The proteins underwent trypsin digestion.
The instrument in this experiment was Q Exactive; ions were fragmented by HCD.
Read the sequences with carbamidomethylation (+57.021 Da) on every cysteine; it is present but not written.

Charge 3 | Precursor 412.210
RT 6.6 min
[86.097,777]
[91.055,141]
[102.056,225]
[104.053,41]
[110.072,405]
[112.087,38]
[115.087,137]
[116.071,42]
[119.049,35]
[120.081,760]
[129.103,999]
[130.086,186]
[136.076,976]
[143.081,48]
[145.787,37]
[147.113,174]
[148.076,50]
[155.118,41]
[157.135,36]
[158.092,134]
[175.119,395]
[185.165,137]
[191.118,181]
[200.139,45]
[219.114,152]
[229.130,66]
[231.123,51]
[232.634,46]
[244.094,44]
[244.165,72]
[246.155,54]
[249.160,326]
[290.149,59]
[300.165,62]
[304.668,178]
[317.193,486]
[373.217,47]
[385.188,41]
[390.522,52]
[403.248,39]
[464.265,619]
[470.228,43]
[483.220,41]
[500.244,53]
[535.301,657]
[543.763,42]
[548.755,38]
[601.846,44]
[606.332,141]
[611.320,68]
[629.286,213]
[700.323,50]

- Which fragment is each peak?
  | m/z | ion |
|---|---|
| 102.056 | Imm-E |
| 112.087 | Imm-R-NH3 |
| 120.081 | b3-H2O++ |
| 158.092 | y1-NH3 |
| 175.119 | y1 |
| 200.139 | b2 |
| 229.130 | y2-NH3 |
| 232.634 | y4++ |
| 246.155 | y2 |
| 290.149 | internal AAF |
| 300.165 | y3-NH3 |
| 317.193 | y3 |
| 464.265 | y4 |
| 483.220 | b5-NH3 |
| 500.244 | b5 |
| 535.301 | y5 |
| 606.332 | y6 |
| 629.286 | b6 |
| 700.323 | b7 |

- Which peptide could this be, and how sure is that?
  1. AKGENEAAFAAR (confidence 0.98)

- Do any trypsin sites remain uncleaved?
  1 skipped, after K2.

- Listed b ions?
  b2, b5, b6 and b7.